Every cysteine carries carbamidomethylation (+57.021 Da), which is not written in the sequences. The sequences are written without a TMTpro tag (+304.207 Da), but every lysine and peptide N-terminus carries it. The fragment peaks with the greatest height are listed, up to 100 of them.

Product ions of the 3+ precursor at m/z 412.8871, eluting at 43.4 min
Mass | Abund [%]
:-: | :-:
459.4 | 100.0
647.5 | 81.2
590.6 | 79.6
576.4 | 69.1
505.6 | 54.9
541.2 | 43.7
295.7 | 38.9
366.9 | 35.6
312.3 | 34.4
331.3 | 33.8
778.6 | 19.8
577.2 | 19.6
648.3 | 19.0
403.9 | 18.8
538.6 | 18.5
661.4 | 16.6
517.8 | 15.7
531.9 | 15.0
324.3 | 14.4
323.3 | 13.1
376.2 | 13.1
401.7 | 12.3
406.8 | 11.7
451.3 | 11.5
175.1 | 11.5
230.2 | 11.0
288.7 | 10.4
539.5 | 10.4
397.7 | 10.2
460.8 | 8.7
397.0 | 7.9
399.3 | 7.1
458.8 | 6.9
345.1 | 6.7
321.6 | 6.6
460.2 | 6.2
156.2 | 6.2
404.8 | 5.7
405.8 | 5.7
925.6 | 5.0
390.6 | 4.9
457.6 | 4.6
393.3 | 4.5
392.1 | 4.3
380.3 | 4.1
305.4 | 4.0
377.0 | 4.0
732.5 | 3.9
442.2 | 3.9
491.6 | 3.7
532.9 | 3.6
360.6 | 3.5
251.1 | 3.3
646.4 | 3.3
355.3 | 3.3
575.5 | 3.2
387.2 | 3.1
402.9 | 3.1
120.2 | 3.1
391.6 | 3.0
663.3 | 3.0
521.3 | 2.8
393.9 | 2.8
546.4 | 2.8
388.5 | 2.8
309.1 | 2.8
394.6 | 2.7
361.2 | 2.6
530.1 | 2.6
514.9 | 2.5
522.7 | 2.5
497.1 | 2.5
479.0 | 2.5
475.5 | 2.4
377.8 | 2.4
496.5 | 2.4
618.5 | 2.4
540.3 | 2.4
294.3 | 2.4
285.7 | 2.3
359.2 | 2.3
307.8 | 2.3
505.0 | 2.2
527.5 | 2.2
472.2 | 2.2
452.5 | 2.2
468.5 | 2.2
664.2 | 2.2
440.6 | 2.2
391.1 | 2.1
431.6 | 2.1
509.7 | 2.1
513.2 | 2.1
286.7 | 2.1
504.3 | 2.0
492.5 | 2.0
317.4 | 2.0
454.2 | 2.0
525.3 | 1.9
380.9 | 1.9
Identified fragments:
* 120.2 = F immonium
* 175.1 = y1+
* 230.2 = y3++
* 295.7 = y4++
* 312.3 = y2+
* 324.3 = b4++
* 331.3 = y5++
* 366.9 = y6++
* 376.2 = b1+
* 377.0 = b1+ 13C
* 459.4 = y3+
* 531.9 = b7++
* 576.4 = b3+
* 590.6 = y4+
* 647.5 = b4+
* 648.3 = b4+ 13C
* 661.4 = y5+
* 732.5 = y6+
* 778.6 = b5+
* 925.6 = b6+
Ranking:
- AEAAMFHR 0.99
Modifications: only the fixed ones; Formula: C48[13C]7H86N14[15N]2O14S; Calculated mass: 1235.6406 Da; Error: -0.9 ppm; Share of listed intensity explained: 56%; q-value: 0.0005; From protein: Isoform M1 of Pyruvate kinase PKM (Pkm, P52480-2); Location: 385-392; Species: Mus musculus; Neutral mass: 1235.639 Da

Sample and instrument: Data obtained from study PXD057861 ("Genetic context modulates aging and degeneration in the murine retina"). The sample was prepared from Mus musculus. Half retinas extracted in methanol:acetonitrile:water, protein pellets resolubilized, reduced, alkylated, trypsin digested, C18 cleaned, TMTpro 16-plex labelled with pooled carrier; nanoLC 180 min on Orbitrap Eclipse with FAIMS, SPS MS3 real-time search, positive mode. The peptides come from proteins digested with trypsin. The instrument was Orbitrap Eclipse, and the fragmentation method was CID. Fragments were measured at unit resolution, so match them within 0.5 m/z.